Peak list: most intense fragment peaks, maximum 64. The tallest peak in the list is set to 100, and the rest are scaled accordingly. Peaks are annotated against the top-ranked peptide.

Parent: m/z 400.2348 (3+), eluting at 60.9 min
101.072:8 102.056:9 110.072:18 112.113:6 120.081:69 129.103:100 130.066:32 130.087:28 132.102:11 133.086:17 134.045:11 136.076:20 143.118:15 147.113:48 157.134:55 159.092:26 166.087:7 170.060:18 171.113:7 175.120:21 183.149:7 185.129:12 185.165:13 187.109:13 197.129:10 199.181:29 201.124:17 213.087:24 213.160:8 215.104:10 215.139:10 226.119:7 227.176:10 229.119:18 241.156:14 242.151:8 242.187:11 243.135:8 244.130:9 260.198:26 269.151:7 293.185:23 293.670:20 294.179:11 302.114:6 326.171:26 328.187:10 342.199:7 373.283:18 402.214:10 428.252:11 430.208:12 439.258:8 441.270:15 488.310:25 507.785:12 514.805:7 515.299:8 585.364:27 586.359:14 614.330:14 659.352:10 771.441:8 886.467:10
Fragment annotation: y1 (147.113); y2 (260.198); y3 (373.283); y4 (488.310); y5 (585.364); y5^2 (293.185); y6 (771.441); y7 (886.467); y8^2 (507.785); b2 (185.129); b4 (428.252); b5 (614.330); y1-18 (129.103); y1-17 (130.087); y2-18 (242.187); a2 (157.134); int PDL (326.171); int KDW (430.208); int PDLI (439.258); imm. W (159.092)
Best match: ALKDWPDLIK
P(correct): 0.50
Other contenders: ALKDWPDLLK [0.50]
The sequence fits with Ile and with Leu.

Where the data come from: Peptides were produced with trypsin as the protease. Precursors were fragmented using HCD; instrument: Q Exactive.